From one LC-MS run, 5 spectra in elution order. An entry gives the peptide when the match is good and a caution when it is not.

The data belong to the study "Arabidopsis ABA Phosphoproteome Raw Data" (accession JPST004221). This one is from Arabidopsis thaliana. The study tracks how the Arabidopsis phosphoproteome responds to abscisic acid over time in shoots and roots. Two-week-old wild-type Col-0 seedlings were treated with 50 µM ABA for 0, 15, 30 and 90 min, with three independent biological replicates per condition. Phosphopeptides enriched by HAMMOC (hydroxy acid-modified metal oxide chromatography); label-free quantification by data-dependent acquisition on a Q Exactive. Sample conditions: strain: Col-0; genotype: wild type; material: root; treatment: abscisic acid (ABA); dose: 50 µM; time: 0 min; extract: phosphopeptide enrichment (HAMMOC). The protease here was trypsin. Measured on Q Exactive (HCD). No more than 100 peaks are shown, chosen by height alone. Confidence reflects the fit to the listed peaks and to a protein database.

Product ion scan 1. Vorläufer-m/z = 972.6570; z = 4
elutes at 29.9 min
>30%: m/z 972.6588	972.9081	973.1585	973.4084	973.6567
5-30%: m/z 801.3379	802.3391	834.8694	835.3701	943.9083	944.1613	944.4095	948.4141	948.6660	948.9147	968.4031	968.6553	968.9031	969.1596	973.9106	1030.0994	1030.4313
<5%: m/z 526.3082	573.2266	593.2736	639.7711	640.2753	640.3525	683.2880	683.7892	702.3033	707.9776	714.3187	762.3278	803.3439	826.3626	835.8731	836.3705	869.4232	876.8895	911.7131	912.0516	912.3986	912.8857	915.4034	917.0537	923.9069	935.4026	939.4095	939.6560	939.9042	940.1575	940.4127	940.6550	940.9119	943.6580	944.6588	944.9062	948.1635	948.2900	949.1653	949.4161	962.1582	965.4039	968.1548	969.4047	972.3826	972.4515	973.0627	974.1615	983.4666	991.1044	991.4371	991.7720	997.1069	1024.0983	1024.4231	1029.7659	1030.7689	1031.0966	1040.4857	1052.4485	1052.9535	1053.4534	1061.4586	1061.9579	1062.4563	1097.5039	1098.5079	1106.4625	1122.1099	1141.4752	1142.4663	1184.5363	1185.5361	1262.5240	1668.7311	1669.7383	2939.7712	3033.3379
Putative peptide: DRDADIDPNEHSSAGKDQS[Phospho]TPGSGGESGGGGGGDNHITR
Chance of being right: 0.50
Lower-ranked matches: DRDADIDPNEHSSAGKDQST[Phospho]PGSGGESGGGGGGDNHITR (prob. 0.45)
Marked peaks for the first candidate:
526.3082	y4+
640.3525	y5+ +N
869.4232	y8+ +GGD
983.4666	y10+ +GG
1040.4857	y11+ +G
1097.5039	y12+ +G
1184.5363	y13+ +S
714.3187	y16++ +GGE
1668.7311	y19+ +PGS
834.8694	y19++
1029.7659	y32+++
573.2266	b5+
801.3379	b7+ +ID
1141.4752	b10+ +PNE
639.7711	b11++ +H
683.2880	b12++ +S
762.3278	b14++ +SA
912.3986	b17++ +GKD
826.3626	y19-NH3++
1061.4586	b20-H3PO4++
948.1635	precursor-H3PO4++++
968.1548	precursor-H2O++++
968.4031	precursor-NH3++++
972.6588	precursor++++
640.2753	b11++ isotope
683.7892	b12++ isotope
802.3391	b7+ isotope
803.3439	b7+ 2nd isotope
835.3701	y19++ isotope
835.8731	y19++ 2nd isotope
836.3705	y19++ 3rd isotope
948.4141	precursor-H3PO4++++ isotope
948.6660	precursor-H3PO4++++ 2nd isotope
948.9147	precursor-H3PO4++++ 3rd isotope
968.6553	precursor-NH3++++ isotope
968.9031	precursor-NH3++++ 2nd isotope
969.1596	precursor-NH3++++ 3rd isotope
972.9081	precursor++++ isotope
973.1585	precursor++++ 2nd isotope
973.4084	precursor++++ 3rd isotope
1030.0994	y32+++ isotope
1030.4313	y32+++ 2nd isotope
1030.7689	y32+++ 3rd isotope
1061.9579	b20-H3PO4++ isotope
1062.4563	b20-H3PO4++ 2nd isotope
1098.5079	y12+ isotope
1669.7383	y19+ isotope

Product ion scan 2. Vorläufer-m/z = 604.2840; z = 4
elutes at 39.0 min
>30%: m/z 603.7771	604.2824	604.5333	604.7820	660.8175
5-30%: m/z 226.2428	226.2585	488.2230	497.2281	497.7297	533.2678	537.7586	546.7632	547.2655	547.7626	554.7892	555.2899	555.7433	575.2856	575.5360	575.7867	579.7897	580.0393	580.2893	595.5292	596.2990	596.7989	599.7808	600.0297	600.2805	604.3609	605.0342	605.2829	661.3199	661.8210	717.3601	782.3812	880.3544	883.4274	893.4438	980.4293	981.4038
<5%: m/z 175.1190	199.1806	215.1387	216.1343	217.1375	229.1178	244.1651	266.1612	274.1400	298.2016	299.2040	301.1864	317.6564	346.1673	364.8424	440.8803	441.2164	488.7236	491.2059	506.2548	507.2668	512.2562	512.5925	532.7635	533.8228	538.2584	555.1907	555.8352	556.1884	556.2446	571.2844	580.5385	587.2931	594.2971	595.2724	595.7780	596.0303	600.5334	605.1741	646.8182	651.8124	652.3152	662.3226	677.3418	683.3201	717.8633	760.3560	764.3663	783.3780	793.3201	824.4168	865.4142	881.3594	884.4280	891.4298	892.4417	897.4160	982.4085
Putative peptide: HKGSHSGTGGSVVELTSTSS[Phospho]HGPK
Chance of being right: 0.75
Lower-ranked matches: HKGSHSGTGGSVVELTSTS[Phospho]SHGPK (prob. 0.20)
Organism: Arabidopsis thaliana
Marked peaks for the first candidate:
244.1651	y2+ +PK
301.1864	y3+ +G
793.3201	y7+
880.3544	y8+ +S
981.4038	y9+ +T
491.2059	y9++
266.1612	b2+ +HK
274.1400	b5++ +GSH
317.6564	b6++ +S
346.1673	b7++ +G
497.2281	b11++
546.7632	b12++ +V
364.8424	b12+++
596.2990	b13++ +V
660.8175	b14++ +E
440.8803	b14+++
717.3601	b15++ +L
512.2562	b16+++ +T
507.2668	y5-H3PO4+
594.2971	y6-H3PO4+
782.3812	y8-H3PO4+
883.4274	y9-H3PO4+
488.2230	b11-H2O++
537.7586	b12-H2O++
587.2931	b13-H2O++
651.8124	b14-H2O++
980.4293	b20-NH3++
579.7897	precursor-H3PO4++++
599.7808	precursor-H2O++++
600.0297	precursor-NH3++++
604.2824	precursor++++
215.1387	internal-LT
229.1178	internal-VE
441.2164	b14+++ isotope
488.7236	b11-H2O++ isotope
497.7297	b11++ isotope
512.5925	b16+++ isotope
538.2584	b12-H2O++ isotope
547.2655	b12++ isotope
547.7626	b12++ 2nd isotope
580.0393	precursor-H3PO4++++ isotope
580.2893	precursor-H3PO4++++ 2nd isotope
580.5385	precursor-H3PO4++++ 3rd isotope
596.7989	b13++ isotope
600.2805	precursor-NH3++++ isotope
600.5334	precursor-NH3++++ 2nd isotope
604.5333	precursor++++ isotope
604.7820	precursor++++ 2nd isotope
605.0342	precursor++++ 3rd isotope
652.3152	b14-H2O++ isotope
661.3199	b14++ isotope
661.8210	b14++ 2nd isotope
662.3226	b14++ 3rd isotope
717.8633	b15++ isotope
783.3780	y8-H3PO4+ isotope
881.3594	y8+ isotope
884.4280	y9-H3PO4+ isotope
982.4085	y9+ isotope

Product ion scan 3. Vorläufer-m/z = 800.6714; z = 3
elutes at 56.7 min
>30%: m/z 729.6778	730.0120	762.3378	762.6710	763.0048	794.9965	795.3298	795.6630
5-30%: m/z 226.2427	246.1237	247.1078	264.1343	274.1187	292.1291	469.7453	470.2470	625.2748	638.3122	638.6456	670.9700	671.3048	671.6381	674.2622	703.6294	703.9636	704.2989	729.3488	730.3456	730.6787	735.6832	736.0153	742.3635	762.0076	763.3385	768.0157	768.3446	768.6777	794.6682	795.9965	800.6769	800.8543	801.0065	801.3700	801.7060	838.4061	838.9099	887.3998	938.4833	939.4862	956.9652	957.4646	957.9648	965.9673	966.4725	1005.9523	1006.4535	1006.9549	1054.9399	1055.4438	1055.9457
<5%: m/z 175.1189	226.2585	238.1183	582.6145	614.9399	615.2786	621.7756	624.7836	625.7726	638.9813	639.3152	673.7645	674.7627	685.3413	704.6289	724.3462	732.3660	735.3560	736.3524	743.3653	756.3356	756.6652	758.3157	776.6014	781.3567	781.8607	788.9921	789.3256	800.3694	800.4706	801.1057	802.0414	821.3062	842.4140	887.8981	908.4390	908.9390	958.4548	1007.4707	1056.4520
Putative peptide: QYPAS[Phospho]PDRYHS[Phospho]PVGPFHER
Chance of being right: 0.99
Cleavages seen: 8 of 18; Order not shown by the fragments: Q1-Y2, P3-S5, P6-D7, R8-Y9, H10-S11, P12-V13, P15-E18
Marked peaks:
175.1189	y1+ +R
685.3413	y5+
742.3635	y6+ +G
938.4833	y8+ +PV
469.7453	y8++
621.7756	y10++ +HS[Phospho]
781.3567	y12++ +RY
887.3998	y14++ +PD
1054.9399	y17++ +PAS[Phospho]
703.6294	y17+++
292.1291	b2+ +QY
732.3660	y12-H3PO4++
838.4061	y14-H3PO4++
1005.9523	y17-H3PO4++
274.1187	b2-H2O+
821.3062	b13-NH3++
264.1343	a2+
768.0157	precursor-H3PO4+++
794.6682	precursor-H2O+++
794.9965	precursor-NH3+++
470.2470	y8++ isotope
703.9636	y17+++ isotope
704.2989	y17+++ 2nd isotope
704.6289	y17+++ 3rd isotope
743.3653	y6+ isotope
768.3446	precursor-H3PO4+++ isotope
768.6777	precursor-H3PO4+++ 2nd isotope
781.8607	y12++ isotope
795.3298	precursor-NH3+++ isotope
795.6630	precursor-NH3+++ 2nd isotope
795.9965	precursor-NH3+++ 3rd isotope
838.9099	y14-H3PO4++ isotope
887.8981	y14++ isotope
939.4862	y8+ isotope
1006.4535	y17-H3PO4++ isotope
1006.9549	y17-H3PO4++ 2nd isotope
1055.4438	y17++ isotope
1055.9457	y17++ 2nd isotope
1056.4520	y17++ 3rd isotope

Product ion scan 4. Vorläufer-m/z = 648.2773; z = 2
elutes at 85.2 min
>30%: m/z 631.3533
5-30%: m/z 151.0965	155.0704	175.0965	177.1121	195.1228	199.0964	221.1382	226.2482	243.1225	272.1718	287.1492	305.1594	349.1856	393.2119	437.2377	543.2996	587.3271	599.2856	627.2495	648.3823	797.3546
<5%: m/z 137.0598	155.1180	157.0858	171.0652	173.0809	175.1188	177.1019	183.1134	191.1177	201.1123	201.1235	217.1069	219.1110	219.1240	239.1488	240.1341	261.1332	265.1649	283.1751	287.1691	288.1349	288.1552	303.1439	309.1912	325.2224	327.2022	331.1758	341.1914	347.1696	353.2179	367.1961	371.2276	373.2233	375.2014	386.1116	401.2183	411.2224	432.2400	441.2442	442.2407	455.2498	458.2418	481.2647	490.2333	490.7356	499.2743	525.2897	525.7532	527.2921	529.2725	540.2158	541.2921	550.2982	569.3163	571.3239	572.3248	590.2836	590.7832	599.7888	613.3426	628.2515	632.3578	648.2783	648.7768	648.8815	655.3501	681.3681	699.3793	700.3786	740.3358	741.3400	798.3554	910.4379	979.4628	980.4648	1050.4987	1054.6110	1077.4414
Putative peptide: FAS[Phospho]LGLSTS[Phospho]PR
Chance of being right: 0.75
Lower-ranked matches: FAS[Phospho]LGLS[Phospho]TSPR (prob. 0.15); FAS[Phospho]LGLST[Phospho]SPR (prob. 0.05)
Marked peaks for the first candidate:
175.1188	y1+ +R
272.1718	y2+ +P
540.2158	y4+ +TS[Phospho]
627.2495	y5+ +S
740.3358	y6+ +L
797.3546	y7+ +G
910.4379	y8+ +L
1077.4414	y9+ +S[Phospho]
219.1110	b2+ +FA
386.1116	b3+ +S[Phospho]
341.1914	y3-H3PO4+
442.2407	y4-H3PO4+
529.2725	y5-H3PO4+
699.3793	y7-H3PO4+
979.4628	y9-H3PO4+
490.2333	y9-H3PO4++
1050.4987	y10-H3PO4+
525.7532	y10-H3PO4++
288.1349	b3-H3PO4+
401.2183	b4-H3PO4+
458.2418	b5-H3PO4+
571.3239	b6-H3PO4+
191.1177	a2+
599.2856	precursor-H3PO4++
648.2783	precursor++
490.7356	y9-H3PO4++ isotope
572.3248	b6-H3PO4+ isotope
599.7888	precursor-H3PO4++ isotope
628.2515	y5+ isotope
648.7768	precursor++ isotope
700.3786	y7-H3PO4+ isotope
741.3400	y6+ isotope
798.3554	y7+ isotope
980.4648	y9-H3PO4+ isotope

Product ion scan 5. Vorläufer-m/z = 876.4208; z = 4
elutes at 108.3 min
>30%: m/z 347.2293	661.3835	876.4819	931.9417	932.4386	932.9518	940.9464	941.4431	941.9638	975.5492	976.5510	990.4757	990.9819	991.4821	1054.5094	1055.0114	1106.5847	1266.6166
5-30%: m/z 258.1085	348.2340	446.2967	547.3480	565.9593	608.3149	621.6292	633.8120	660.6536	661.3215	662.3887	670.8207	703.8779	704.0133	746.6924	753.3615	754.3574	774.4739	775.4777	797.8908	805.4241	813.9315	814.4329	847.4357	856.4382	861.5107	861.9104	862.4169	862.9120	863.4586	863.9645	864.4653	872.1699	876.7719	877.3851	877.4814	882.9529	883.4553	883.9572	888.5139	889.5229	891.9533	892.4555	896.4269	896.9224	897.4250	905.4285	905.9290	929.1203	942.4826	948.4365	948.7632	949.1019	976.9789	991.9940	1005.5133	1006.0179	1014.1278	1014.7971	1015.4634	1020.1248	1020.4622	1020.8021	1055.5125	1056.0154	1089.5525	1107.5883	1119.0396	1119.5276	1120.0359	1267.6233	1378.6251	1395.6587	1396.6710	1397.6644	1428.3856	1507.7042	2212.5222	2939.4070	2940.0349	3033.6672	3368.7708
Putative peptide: SS[Phospho]PPPEKPTAHLSLAESAVQEC[Carbamidomethyl]MSNINTVISK
Chance of being right: 0.65
Lower-ranked matches: SSPPPEKPTAHLS[Phospho]LAESAVQEC[Carbamidomethyl]MSNINTVISK (prob. 0.20); SSPPPEKPT[Phospho]AHLSLAESAVQEC[Carbamidomethyl]MSNINTVISK (prob. 0.10)
Marked peaks for the first candidate:
347.2293	y3+ +ISK
446.2967	y4+ +V
547.3480	y5+ +T
661.3835	y6+ +N
774.4739	y7+ +I
888.5139	y8+ +N
975.5492	y9+ +S
1106.5847	y10+ +M
1266.6166	y11+ +C[Carbamidomethyl]
633.8120	y11++
1395.6587	y12+ +E
861.9104	b16++
905.4285	b17++ +S
940.9464	b18++ +A
990.4757	b19++ +V
660.6536	b19+++
1054.5094	b20++ +Q
1119.0396	b21++ +E
1119.5276	b31+++
1089.5525	y10-NH3+
1378.6251	y12-NH3+
753.3615	b14-NH3++
856.4382	b17-H3PO4++
896.4269	b17-H2O++
891.9533	b18-H3PO4++
931.9417	b18-H2O++
932.4386	b18-NH3++
1005.5133	b20-H3PO4++
872.1699	precursor-NH3++++
258.1085	internal-QE
348.2340	y3+ isotope
662.3887	y6+ isotope
775.4777	y7+ isotope
862.4169	b16++ isotope
862.9120	b16++ 2nd isotope
889.5229	y8+ isotope
892.4555	b18-H3PO4++ isotope
896.9224	b17-H2O++ isotope
897.4250	b17-H2O++ 2nd isotope
905.9290	b17++ isotope
941.4431	b18++ isotope
976.5510	y9+ isotope
990.9819	b19++ isotope
991.4821	b19++ 2nd isotope
1006.0179	b20-H3PO4++ isotope
1055.0114	b20++ isotope
1055.5125	b20++ 2nd isotope
1056.0154	b20++ 3rd isotope
1107.5883	y10+ isotope
1267.6233	y11+ isotope
1396.6710	y12+ isotope
1397.6644	y12+ 2nd isotope